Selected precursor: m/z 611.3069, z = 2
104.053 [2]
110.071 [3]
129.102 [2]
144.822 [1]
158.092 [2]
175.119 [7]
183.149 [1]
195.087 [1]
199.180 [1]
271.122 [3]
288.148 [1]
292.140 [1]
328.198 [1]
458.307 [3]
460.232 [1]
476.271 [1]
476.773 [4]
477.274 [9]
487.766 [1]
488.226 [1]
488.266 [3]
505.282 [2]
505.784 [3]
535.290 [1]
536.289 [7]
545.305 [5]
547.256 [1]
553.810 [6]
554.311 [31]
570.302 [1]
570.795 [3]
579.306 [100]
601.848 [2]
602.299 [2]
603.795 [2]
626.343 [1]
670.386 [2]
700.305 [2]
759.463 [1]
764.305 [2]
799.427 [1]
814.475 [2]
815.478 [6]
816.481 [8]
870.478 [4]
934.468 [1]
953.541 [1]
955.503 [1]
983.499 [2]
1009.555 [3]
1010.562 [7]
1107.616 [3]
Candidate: MRAEM[Oxidation]ELGLR
Estimated confidence: 90%
Modifications: oxidation on M5 | Calculated monoisotopic mass: 1220.6006 Da | Intensity explained: 50% | Backbone bonds with an ion: 4 of 9 | Protein: Hexokinase-1 (HK1, P19367) | Protein positions: 491-500
Marked peaks:
104.053 [2] <immonium M>
110.071 [3] <?>
129.102 [2] <?>
144.822 [1] <?>
158.092 [2] <y1-17>
175.119 [7] <y1>
183.149 [1] <?>
195.087 [1] <?>
199.180 [1] <?>
271.122 [3] <b2-17>
288.148 [1] <b2>
292.140 [1] <?>
328.198 [1] <y3-17>
458.307 [3] <y4>
460.232 [1] <a4>
476.271 [1] <?>
476.773 [4] <?>
477.274 [9] <?>
487.766 [1] <?>
488.226 [1] <b4>
488.266 [3] <?>
505.282 [2] <?>
505.784 [3] <?>
535.290 [1] <?>
536.289 [7] <?>
545.305 [5] <?>
547.256 [1] <?>
553.810 [6] <?>
554.311 [31] <?>
570.302 [1] <?>
570.795 [3] <?>
579.306 [100] <precursor-64(2+)>
601.848 [2] <?>
602.299 [2] <precursor-18(2+)>
603.795 [2] <?>
626.343 [1] <?>
670.386 [2] <y6-64>
700.305 [2] <b6-64>
759.463 [1] <?>
764.305 [2] <b6>
799.427 [1] <y7-64>
814.475 [2] <?>
815.478 [6] <?>
816.481 [8] <?>
870.478 [4] <?>
934.468 [1] <y8>
953.541 [1] <?>
955.503 [1] <?>
983.499 [2] <b9-64>
1009.555 [3] <?>
1010.562 [7] <?>
1107.616 [3] <?>

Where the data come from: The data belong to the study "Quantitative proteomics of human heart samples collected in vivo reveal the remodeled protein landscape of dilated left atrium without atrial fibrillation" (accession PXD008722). Taxonomy: Homo sapiens. Sample details: material: right atrium biopsy; clinical group: mitral valve regurgitation; fraction: 1. Peptides were generated by digestion with trypsin. MS2 spectra: HCD, acquired on Q Exactive.